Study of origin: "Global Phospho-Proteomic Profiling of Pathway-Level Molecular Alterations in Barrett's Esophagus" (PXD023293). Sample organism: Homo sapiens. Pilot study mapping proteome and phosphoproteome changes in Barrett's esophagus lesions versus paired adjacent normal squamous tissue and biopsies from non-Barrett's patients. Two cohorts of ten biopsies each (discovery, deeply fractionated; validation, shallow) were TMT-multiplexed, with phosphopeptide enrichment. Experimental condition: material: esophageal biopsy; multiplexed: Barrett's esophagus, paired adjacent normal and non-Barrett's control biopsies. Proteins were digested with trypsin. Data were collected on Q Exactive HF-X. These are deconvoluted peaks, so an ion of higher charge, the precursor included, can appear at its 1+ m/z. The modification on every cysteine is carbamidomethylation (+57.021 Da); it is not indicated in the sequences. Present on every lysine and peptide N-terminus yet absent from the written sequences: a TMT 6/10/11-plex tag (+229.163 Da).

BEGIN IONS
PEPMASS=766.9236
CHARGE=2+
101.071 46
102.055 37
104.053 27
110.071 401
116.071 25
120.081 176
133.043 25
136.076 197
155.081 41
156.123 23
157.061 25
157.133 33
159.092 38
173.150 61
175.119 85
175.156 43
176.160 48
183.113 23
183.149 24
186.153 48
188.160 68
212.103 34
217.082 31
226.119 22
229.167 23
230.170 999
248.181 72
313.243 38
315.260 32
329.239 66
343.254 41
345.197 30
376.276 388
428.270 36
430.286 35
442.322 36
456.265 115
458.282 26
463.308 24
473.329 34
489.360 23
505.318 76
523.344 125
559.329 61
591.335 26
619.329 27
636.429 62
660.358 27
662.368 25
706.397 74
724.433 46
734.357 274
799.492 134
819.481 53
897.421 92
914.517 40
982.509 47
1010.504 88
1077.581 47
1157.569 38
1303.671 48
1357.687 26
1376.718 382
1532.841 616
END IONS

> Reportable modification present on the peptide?
Nope.

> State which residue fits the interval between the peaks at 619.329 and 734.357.
Measured gap 115.028 versus residue mass 115.027: a match to aspartate (D).

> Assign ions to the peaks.
376.276 -> y1 +K, 523.344 -> y2 +F, 636.429 -> y3 +L, 799.492 -> y4 +Y, 914.517 -> y5 +D, 1077.581 -> y6 +Y, 456.265 -> b2 +PE, 619.329 -> b3 +Y, 734.357 -> b4 +D, 897.421 -> b5 +Y, 1010.504 -> b6 +L, 1157.569 -> b7 +F, 428.270 -> a2, 591.335 -> a3, 982.509 -> a6, 1532.841 -> precursor, 102.055 -> imm. E, 120.081 -> imm. F, 136.076 -> imm. Y, 230.170 -> tag ion

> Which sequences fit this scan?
{"PEYDYLFK": "almost certain"}

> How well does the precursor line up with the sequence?
With a calculated m/z of 766.9237, the error comes to -0.1 ppm.

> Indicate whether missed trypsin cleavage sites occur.
Zero missed sites.

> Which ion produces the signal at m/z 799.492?
It is y4 at m/z 799.492: the last 4 residues (YLFK), charge 1+.